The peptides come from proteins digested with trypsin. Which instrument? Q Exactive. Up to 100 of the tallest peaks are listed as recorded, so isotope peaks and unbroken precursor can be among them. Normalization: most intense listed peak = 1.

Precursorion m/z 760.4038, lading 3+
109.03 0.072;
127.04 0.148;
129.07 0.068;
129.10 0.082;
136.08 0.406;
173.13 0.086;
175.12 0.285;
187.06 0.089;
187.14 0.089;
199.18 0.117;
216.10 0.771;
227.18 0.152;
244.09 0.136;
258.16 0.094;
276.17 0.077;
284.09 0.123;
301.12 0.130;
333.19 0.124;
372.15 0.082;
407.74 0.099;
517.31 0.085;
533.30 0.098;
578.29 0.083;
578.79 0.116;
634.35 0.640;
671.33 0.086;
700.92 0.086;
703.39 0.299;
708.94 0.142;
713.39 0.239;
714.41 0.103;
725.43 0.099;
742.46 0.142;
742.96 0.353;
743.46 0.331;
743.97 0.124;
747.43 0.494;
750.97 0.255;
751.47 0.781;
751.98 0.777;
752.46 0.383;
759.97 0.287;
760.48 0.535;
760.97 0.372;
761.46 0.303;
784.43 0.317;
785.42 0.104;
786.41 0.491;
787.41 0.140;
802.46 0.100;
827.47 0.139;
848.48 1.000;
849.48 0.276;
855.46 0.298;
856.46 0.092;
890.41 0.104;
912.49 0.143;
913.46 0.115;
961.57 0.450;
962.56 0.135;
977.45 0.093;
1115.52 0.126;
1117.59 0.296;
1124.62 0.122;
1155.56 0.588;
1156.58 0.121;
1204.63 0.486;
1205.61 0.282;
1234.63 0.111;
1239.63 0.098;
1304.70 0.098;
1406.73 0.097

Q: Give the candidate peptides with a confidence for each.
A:
* IARDSVAAAGQDYLTITSLSAR - 0.99

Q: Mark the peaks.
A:
m/z 175.12: y1+
m/z 333.19: y3+
m/z 533.30: y5+
m/z 634.35: y6+
m/z 747.43: y7+
m/z 848.48: y8+
m/z 961.57: y9+
m/z 1124.62: y10+
m/z 713.39: b7+
m/z 784.43: b8+
m/z 855.46: b9+
m/z 912.49: b10+
m/z 1155.56: b12+
m/z 578.29: b12++
m/z 1406.73: y13-H2O+
m/z 827.47: a9+
m/z 129.07: int. AG
m/z 216.10: int. QD-CO
m/z 244.09: int. QD
m/z 301.12: int. GQD
m/z 372.15: int. AGQD
m/z 136.08: Y immonium
m/z 578.79: b12++ iso1
m/z 849.48: y8+ iso1
m/z 856.46: b9+ iso1

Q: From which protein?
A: Glutaminase GtaA (AFUA_3G07030, Q4WWT9, Aspergillus fumigatus), residues 332 to 353.